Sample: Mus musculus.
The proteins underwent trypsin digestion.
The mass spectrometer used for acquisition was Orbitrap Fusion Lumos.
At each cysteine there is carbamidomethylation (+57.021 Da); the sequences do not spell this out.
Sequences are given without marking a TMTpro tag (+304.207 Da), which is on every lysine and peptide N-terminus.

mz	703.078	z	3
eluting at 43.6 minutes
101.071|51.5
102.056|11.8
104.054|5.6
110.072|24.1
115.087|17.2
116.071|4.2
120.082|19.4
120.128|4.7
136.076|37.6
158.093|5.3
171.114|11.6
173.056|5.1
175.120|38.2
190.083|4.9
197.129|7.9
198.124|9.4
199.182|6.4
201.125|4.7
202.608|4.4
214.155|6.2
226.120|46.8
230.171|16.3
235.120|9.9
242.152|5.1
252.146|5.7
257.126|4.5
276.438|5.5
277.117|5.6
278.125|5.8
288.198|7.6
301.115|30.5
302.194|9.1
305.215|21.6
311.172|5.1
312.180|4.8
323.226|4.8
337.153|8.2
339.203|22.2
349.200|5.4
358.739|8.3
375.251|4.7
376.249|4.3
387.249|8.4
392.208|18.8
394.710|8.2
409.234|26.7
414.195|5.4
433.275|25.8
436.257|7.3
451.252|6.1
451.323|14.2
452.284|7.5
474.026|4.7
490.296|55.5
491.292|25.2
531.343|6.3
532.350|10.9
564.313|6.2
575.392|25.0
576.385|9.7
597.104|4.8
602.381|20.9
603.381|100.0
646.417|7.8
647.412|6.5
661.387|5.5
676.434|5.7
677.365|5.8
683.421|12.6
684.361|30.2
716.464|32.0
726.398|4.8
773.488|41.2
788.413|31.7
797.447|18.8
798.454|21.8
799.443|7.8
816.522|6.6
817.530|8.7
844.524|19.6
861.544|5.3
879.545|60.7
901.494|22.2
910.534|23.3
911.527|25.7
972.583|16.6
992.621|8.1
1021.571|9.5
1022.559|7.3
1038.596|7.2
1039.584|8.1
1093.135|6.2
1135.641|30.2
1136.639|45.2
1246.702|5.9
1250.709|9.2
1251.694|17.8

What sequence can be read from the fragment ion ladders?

Precursor m/z = 703.078, charge = 3+, neutral mass = 2106.212 Da.

For the y series, read from the C-terminus and start from water plus a proton (19.018):
y1 175.120: +156.102 = R
y2 312.180: +137.060 = H
y3 409.234: +97.054 = P
y5 684.361: +275.127 = possibly F + Q (order not shown)
y6 797.447: +113.086 = L/I
y7 910.534: +113.087 = L/I
y8 1038.596: +128.062 = Q
y9 1135.641: +97.045 = P
What remains between the final y ion and the whole peptide (MH+)? 971.58 = residues not identified by this step

Series: b; read from: N-terminus; start: a proton (1.007):
b1 433.275: +432.268 = Q with the terminal +304.21
b2 490.296: +57.021 = G
b3 603.381: +113.085 = L/I
b4 716.464: +113.083 = L/I
b5 773.488: +57.024 = G
b6 844.524: +71.036 = A
b7 972.583: +128.059 = Q

These singly charged ions give only part of the sequence: QGLLGAQPQLL(275.127 Da)PHR. Leu and Ile weigh the same, so both are written L.

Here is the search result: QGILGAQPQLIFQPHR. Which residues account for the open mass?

275.127 Da is FQ, whose residues add up to 275.127.
Its calculated mass is 2106.202 Da, and the precursor gives 2106.212.

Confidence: 0.99
Peak assignments:
603.381 b3
490.296 b2
101.071 Imm-Q
773.488 b5
175.120 y1
716.464 b4
1135.641 y9
684.361 y5
409.234 y3
433.275 b1
575.392 a3
110.072 Imm-H
910.534 y7
339.203 int(PQL)
305.215 tag ion
844.524 b6
120.082 Imm-F
797.447 y6
392.208 y3-NH3
972.583 b7
1021.571 y8-NH3
1038.596 y8
158.093 y1-NH3
242.152 int(LGA)
312.180 y2
257.126 int(GAQ)